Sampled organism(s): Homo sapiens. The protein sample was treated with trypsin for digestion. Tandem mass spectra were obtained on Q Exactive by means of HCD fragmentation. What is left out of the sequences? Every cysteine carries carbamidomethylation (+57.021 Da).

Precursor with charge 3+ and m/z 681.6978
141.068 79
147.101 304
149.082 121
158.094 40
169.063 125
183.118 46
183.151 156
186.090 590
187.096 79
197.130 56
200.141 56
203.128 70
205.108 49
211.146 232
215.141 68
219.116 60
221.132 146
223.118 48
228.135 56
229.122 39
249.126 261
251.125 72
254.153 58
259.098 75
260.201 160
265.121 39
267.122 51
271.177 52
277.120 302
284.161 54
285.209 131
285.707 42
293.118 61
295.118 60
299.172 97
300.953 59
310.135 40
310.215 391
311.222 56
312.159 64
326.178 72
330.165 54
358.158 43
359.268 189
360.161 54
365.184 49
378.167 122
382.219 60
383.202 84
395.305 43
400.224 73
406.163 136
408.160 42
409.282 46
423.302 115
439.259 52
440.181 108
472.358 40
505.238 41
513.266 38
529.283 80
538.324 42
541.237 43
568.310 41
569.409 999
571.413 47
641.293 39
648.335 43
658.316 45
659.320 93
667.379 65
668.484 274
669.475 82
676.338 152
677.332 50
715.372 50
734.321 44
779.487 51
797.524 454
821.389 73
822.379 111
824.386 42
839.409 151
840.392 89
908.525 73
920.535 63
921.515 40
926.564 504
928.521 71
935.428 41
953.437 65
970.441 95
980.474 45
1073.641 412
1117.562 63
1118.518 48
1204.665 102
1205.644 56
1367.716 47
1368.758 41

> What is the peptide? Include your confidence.
1. ANITFEYMFEEVPIVIK (confidence 0.99)

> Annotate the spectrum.
158.09	a2+
169.06	b2-NH3+
183.15	int PI-CO
186.09	b2+
187.10	b2+ 13C
197.13	int VP
211.15	int PI
215.14	int IT
221.13	int TF-CO
229.12	int EV
249.13	int TF
259.10	int EE
260.20	y2+
265.12	int EY-CO
271.18	a3+
277.12	int FE
285.21	y5++
293.12	int EY
299.17	b3+
310.22	int VPI
326.18	int EVP
359.27	y3+
382.22	b4-H2O+
383.20	b4-NH3+
400.22	b4+
406.16	int FEE
423.30	int PIVI
439.26	int EVPI
472.36	y4+
505.24	int FEEV
529.28	b5-H2O+
541.24	int TFEY
569.41	y5+
658.32	b6-H2O+
659.32	b6-NH3+
668.48	y6+
676.34	b6+
797.52	y7+
821.39	b7-H2O+
822.38	b7-NH3+
839.41	b7+
926.56	y8+
953.44	b8-NH3+
970.44	b8+
1073.64	y9+
1204.67	y10+
1367.72	y11+